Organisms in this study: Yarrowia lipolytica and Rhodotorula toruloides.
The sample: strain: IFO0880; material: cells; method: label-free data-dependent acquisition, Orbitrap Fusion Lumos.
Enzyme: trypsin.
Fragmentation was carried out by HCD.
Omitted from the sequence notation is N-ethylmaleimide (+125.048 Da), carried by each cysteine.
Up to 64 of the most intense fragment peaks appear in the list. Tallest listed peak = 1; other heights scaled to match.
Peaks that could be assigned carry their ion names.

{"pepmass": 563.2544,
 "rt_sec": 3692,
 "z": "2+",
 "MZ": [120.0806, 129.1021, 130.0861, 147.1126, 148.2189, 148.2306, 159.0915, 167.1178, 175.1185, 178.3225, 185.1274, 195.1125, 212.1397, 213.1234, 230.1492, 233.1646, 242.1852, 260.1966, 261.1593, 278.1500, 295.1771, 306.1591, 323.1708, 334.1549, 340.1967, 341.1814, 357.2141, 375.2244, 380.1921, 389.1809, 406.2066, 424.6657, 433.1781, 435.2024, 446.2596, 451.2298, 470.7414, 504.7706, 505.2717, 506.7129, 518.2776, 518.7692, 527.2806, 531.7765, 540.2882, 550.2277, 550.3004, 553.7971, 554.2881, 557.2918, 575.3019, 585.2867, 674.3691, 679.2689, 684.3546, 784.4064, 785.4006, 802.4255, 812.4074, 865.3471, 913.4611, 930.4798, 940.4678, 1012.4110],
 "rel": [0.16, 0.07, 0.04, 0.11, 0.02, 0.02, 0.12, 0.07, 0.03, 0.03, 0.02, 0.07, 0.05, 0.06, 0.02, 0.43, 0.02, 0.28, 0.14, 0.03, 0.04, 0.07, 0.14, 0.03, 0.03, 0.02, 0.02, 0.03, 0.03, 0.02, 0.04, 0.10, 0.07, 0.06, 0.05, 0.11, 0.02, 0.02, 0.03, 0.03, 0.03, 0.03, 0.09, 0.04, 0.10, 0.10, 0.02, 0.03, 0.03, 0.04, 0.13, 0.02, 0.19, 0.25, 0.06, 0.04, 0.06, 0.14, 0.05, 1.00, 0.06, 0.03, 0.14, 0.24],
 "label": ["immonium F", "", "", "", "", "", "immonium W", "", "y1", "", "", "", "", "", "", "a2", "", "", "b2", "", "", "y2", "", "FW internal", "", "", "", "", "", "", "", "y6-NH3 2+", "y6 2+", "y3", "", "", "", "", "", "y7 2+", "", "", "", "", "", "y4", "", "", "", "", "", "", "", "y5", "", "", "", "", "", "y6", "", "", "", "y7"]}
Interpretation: IFWEDEMR (99%)
Modifications: none
Molecular formula: C51H72N12O15S
Precursor error: -1.6 ppm
Backbone bonds with an ion: 7 of 7
Neutral mass: 1124.494 Da